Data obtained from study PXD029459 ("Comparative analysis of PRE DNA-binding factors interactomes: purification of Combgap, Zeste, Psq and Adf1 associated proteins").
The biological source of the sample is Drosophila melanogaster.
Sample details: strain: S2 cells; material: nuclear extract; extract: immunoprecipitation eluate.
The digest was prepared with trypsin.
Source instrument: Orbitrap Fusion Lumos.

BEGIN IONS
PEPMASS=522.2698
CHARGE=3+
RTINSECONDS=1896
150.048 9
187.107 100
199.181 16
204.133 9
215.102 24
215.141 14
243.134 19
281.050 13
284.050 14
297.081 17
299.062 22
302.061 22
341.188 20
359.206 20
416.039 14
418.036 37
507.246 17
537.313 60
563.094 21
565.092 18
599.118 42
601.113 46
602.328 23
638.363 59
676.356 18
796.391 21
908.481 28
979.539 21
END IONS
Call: DVLEEAGNVTPVHGK
Reliability: 0.99
PTMs: none | Chemical formula: C67H109N19O24 | Precursor error: -1.1 ppm | Share of listed intensity explained: 46% | Cleavages seen: 7 of 14 | Source protein: 26S proteasome non-ATPase regulatory subunit 13 (Rpn9, Q7KMP8) | Location: 146-160 | Protein's organism: Drosophila melanogaster
Peak assignments:
187.107,a2
204.133,y2
215.102,b2
243.134,int. LE
341.188,y3
537.313,y5
638.363,y6
908.481,y9
979.539,y10